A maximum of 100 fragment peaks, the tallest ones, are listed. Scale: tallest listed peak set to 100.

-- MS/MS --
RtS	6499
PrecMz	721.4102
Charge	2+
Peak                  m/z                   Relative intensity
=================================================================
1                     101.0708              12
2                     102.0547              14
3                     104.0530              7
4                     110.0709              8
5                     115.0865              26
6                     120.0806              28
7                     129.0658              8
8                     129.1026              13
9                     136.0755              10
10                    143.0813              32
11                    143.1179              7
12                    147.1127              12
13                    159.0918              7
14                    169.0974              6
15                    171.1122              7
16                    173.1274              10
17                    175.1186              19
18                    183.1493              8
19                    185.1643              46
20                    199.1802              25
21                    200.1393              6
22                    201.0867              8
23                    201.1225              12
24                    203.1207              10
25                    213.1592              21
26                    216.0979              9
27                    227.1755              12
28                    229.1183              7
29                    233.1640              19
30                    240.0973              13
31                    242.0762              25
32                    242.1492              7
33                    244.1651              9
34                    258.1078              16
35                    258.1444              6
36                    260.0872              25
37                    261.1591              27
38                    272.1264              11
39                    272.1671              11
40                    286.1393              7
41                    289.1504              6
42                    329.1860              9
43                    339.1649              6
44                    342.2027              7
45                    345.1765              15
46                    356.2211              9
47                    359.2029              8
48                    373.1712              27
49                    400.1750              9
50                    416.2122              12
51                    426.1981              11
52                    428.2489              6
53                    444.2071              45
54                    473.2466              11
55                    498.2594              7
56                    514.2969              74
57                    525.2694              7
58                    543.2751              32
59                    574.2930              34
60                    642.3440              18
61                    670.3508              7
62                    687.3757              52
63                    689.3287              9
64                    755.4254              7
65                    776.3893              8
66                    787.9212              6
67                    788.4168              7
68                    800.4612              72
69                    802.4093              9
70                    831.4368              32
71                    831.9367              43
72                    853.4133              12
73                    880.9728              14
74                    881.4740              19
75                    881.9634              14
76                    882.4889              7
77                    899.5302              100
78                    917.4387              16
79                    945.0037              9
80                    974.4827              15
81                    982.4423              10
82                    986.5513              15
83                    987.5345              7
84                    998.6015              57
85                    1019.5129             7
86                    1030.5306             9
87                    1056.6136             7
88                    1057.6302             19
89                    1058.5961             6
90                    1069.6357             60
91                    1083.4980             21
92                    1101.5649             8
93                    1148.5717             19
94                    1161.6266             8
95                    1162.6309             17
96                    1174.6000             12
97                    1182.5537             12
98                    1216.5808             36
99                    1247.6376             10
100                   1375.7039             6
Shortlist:
1. DSGLAVVLITNSPR (confidence 0.90)
Elemental formula: C62H108N18O21; Share of listed intensity explained: 39%; Cleavages seen: 11 of 13; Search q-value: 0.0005; Order not fixed by the main ion series: D1-G3
Labelled peaks: y8 at 899.5302, y7 at 800.4612, y10 at 1069.6357, y9 at 998.6015, y6 at 687.3757, b5 at 444.2071, y5 at 574.2930, b6 at 543.2751, b4 at 373.1712, b3-H2O at 242.0762, b3 at 260.0872, y1 at 175.1186, b7 at 642.3440, a4 at 345.1765, a5 at 416.2122, b5-H2O at 426.1981, y4 at 473.2466, y2 at 272.1671, y3 at 359.2029, b6-H2O at 525.2694, b8 at 755.4254, internal GLA at 242.1492, y6-NH3 at 670.3508, internal SGL at 258.1444

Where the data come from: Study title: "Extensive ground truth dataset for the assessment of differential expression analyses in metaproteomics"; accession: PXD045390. Protein digestion was performed with trypsin. The instrument was Orbitrap Exploris 480, and the fragmentation method was HCD.